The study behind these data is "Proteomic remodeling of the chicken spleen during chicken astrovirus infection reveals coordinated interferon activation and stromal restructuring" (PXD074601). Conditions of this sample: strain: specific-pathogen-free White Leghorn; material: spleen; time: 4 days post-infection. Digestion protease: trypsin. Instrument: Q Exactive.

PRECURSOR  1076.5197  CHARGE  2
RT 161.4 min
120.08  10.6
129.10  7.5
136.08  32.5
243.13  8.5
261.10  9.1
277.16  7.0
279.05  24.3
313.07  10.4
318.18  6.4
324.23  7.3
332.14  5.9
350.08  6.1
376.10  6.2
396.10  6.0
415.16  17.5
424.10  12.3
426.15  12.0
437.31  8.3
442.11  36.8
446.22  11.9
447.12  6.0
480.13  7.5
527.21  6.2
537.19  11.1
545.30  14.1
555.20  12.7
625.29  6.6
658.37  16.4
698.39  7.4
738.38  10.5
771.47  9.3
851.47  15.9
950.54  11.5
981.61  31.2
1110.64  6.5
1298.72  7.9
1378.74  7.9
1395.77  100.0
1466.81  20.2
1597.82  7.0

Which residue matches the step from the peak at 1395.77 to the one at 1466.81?
Gap of 71.04 observed, consistent with residue mass 71.04 for alanine (A).

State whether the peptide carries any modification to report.
Yes, record methylthio (MMTS) blocking on C2.

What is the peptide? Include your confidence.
{"EC(mmts)YLMAPGMEPLLLVQGNK": 0.99}

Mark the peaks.
Imm-Y (136.08), internal-YL (277.16), b2 (279.05), y3 (318.18), internal-PLL (324.23), internal-PGME (415.16), b3-H2O (424.10), internal-PLLL (437.31), b3 (442.11), b4-H2O (537.19), y5 (545.30), b4 (555.20), y13 2+ (698.39), y7 (771.47), y9 (981.61), y12 (1298.72), y13-NH3 (1378.74), y13 (1395.77), y14 (1466.81)